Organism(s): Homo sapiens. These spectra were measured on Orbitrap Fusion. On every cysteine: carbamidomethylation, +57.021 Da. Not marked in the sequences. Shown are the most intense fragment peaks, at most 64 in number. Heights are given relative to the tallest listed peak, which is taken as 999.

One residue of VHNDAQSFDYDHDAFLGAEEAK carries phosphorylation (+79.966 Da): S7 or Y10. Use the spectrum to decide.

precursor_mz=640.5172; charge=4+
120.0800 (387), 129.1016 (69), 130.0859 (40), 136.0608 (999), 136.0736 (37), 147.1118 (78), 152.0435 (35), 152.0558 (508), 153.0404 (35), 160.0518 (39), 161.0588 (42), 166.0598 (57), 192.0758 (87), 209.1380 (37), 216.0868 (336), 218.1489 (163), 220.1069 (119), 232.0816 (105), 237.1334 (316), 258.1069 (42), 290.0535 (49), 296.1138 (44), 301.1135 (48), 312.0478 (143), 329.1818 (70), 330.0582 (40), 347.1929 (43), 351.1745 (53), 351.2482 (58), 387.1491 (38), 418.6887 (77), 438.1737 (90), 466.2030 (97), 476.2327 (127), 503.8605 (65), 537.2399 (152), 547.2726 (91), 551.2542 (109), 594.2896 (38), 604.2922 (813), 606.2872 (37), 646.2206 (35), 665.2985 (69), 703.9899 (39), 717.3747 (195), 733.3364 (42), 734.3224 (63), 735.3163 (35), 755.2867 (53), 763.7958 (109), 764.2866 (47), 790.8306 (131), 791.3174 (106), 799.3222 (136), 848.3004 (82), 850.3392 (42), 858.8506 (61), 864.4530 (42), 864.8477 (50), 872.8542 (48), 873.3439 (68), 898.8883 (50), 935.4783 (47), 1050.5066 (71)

ion(s): y13++ at 733.3364 and y14++ at 790.8306 | fits: S7 | does not fit: Y10. The modification is placed on S7, which gives VHNDAQS[Phospho]FDYDHDAFLGAEEAK.

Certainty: near certain
Labelled peaks: 120.0800 immonium F, 129.1016 y1-H2O, 130.0859 y1-NH3, 136.0736 immonium Y, 147.1118 y1, 209.1380 a2, 218.1489 y2, 237.1334 b2, 258.1069 int GAE, 301.1135 int NDA, 329.1818 y3-H2O, 347.1929 y3, 351.1745 b3, 387.1491 int GAEE, 438.1737 int HNDA, 466.2030 b4, 476.2327 y4, 503.8605 b12+++, 537.2399 b5, 547.2726 y5, 594.2896 y11++, 604.2922 y6, 665.2985 b6, 717.3747 y7, 733.3364 y13++, 734.3224 b7-H3PO4, 735.3163 b7-H3PO4 iso1, 755.2867 b12++, 763.7958 b13-H3PO4++, 764.2866 b13-H3PO4++ iso1, 790.8306 y14++, 799.3222 b14-H3PO4++, 848.3004 b14++, 864.4530 y8, 872.8542 b15-H3PO4++, 873.3439 b15-H3PO4++ iso1, 898.8883 y16-H3PO4++, 935.4783 y9, 1050.5066 y10